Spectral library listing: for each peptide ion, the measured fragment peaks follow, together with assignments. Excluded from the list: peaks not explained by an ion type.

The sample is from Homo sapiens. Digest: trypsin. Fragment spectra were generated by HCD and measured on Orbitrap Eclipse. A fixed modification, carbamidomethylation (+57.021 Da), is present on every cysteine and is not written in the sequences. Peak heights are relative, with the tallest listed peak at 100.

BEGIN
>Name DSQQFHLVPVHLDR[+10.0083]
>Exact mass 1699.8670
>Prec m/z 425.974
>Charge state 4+
# ProductMz	I(rel)	assignment
300.152	24	y2
334.187	27	int. PVH
350.218	14	int. HLV
365.883	16	y9^3
373.712	39	y6^2
413.238	78	y3
550.298	98	y4
649.364	24	y5
728.413	15	y6-H2O
746.417	100	y6
845.491	20	y7
958.571	10	y8
END
Probability: 0.99